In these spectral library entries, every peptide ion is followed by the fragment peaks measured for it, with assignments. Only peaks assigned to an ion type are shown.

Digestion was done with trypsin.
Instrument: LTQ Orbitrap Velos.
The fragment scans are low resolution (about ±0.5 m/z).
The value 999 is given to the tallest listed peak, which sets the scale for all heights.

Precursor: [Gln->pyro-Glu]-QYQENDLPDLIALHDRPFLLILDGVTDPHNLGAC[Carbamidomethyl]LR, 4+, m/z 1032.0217
403.18 158 b3
519.41 607 y4 or y9^2
532.14 89 b4
576.29 166 y5
689.35 98 y6
705.56 175 y13^2
744.23 99 b6-NH3
761.23 367 b6
762.28 145 b6 13C
803.40 224 y7
804.43 127 y7 13C
817.41 71 b14^2
874.50 72 b7
938.67 231 y25^3
940.51 91 y8
976.52 106 y26^3
1037.50 243 y9
1038.50 180 y9 13C
1084.90 999 y29^3
1122.54 334 y30^3 or b19-H2O^2
1160.88 169 y31^3
1198.91 202 y32^3
1253.64 77 y11
1536.02 85 b27-H2O^2
1544.96 454 b27^2
Reliability: 0.99

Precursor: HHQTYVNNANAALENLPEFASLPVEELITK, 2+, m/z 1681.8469
766.38 96 b6
928.43 538 y8
929.44 267 y8 13C
1041.59 83 y9
1065.34 107 b9
1066.48 60 b9 13C
1128.63 213 y10
1129.54 105 y10 13C
1179.53 101 b10
1199.64 95 y11
1250.48 142 b11
1251.47 108 b11 13C
1321.60 176 b12
1322.54 148 b12 13C
1346.77 166 y12
1347.71 92 y12 13C
1434.67 214 b13
1435.65 118 b13 13C
1501.90 95 b27^2
1546.61 64 b14-NH3
1558.38 130 b28^2
1563.61 245 b14
1564.76 162 b14 13C
1572.76 999 y14
1573.75 765 y14 13C
1608.83 100 b29^2
1613.42 155 y29^2
1660.77 68 b15-NH3
1762.76 66 a16
1773.75 113 b16-NH3
1774.83 135 b16-NH3 13C
1790.73 592 b16
1791.74 732 b16 13C
1799.85 185 y16
1800.99 172 y16 13C
1910.95 62 y17-H2O
1929.01 163 y17
1930.03 90 y17 13C
Reliability: 0.99

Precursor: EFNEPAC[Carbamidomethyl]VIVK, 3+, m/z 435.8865
246.15 128 y2
344.66 452 b6^2
359.30 328 y3
393.76 974 y7^2
458.32 590 y4 or y8^2
502.12 539 b4-H2O
520.23 129 b4
571.30 476 b10-H2O^2
617.30 125 b5
618.34 868 y5
619.31 152 y5 13C
672.38 999 y6-NH3
673.39 444 y6-NH3 13C
Reliability: 0.99

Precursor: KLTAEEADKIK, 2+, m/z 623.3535
388.26 111 y3
543.28 41 b5
550.46 141 b10^2 or y10-H2O^2
559.41 223 y10^2
574.34 109 y5
614.39 999 p-H2O^2
672.31 47 b6
703.40 53 y6
832.36 57 y7
858.36 219 b8
859.37 87 b8 13C
903.42 91 y8
904.42 43 y8 13C
986.42 122 b9
1004.45 202 y9
1005.45 112 y9 13C
1081.51 40 b10-H2O
1099.52 168 b10
1117.54 103 y10
1118.53 60 y10 13C
Reliability: 0.99